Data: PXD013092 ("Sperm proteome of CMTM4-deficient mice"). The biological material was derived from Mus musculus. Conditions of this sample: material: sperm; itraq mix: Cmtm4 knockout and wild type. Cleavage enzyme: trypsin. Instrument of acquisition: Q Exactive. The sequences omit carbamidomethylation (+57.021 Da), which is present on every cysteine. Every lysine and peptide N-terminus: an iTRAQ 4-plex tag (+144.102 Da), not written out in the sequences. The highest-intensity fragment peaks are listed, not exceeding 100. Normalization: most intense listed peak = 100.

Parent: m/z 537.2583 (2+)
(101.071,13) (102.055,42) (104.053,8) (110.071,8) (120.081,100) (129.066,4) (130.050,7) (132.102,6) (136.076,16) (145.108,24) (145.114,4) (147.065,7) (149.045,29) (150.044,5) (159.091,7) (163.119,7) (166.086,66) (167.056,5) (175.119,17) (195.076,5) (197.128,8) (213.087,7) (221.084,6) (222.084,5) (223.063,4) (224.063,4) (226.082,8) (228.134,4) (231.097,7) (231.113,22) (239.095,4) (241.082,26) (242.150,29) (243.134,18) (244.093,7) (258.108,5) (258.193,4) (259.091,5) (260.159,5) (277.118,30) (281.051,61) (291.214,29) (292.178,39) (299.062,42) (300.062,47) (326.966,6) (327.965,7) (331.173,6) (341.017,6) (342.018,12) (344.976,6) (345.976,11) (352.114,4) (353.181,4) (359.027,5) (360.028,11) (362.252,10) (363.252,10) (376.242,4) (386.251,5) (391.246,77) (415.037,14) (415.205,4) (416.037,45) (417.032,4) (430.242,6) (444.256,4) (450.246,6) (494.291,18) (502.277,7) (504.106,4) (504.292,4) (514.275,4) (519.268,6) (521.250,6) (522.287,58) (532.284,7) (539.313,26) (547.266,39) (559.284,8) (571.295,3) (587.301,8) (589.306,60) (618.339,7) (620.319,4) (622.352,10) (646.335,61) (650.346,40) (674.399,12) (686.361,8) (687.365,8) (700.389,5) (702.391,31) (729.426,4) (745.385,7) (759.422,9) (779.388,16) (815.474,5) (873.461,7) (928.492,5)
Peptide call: FVMQEEF
Match confidence: fairly high
Modified residues: only the fixed ones
Elemental formula: C47[13C]3H72N9[15N]O14S
Mass error: -0.1 ppm
Matched intensity: 35%
Protein's organism: Mus musculus
Peptide ends: one end was not made by the enzyme
Fragment ions:
m/z 166.09: y1
m/z 292.18: b1
m/z 391.25: b2
m/z 522.29: b3
m/z 650.35: b4
m/z 779.39: b5
m/z 277.12: y2-H2O
m/z 363.25: a2
m/z 494.29: a3
m/z 622.35: a4
m/z 101.07: imm(Q)
m/z 102.06: imm(E)
m/z 104.05: imm(M)
m/z 120.08: imm(F)
m/z 145.11: tag ion